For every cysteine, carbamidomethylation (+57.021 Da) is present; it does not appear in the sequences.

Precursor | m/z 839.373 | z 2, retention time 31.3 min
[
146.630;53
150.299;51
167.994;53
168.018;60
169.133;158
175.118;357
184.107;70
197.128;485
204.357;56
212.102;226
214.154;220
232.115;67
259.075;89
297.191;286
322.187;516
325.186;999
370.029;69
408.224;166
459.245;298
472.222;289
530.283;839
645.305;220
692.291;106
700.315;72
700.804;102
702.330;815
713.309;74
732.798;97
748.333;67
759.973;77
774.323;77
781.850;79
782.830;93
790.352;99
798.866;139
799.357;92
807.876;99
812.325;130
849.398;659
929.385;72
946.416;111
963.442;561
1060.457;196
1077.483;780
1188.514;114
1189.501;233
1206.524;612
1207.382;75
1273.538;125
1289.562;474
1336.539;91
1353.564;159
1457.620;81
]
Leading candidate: (+26.02)-IGQM(+15.99)ENNFGDAHFR
Match confidence: moderate, 80%
Lower-ranked matches: something else [very weak, 20%]
Labelled peaks:
y1: 175.118
y2: 322.187
y3: 459.245
y4: 530.283
y5: 645.305
y6: 702.330
y7: 849.398
y8: 963.442
y9: 1077.483
y10: 1206.524
y11: 1353.564
b2: 197.128
b3: 325.186
b4: 472.222
y8-17: 946.416
y9-17: 1060.457
y10-18: 1188.514
y10-17: 1189.501
y11-64: 1289.562
y11-17: 1336.539
y12-17^2: 732.798
b4-64: 408.224
b7-17: 812.325
a2: 169.133
a3: 297.191

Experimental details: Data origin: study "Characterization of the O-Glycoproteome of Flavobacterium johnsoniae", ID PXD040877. Species: Flavobacterium johnsoniae UW101. Experimental condition: strain: UW101; extract: SDS-PAGE gel bands, trypsin digest. The proteins underwent trypsin digestion. Source instrument: Orbitrap Fusion Lumos.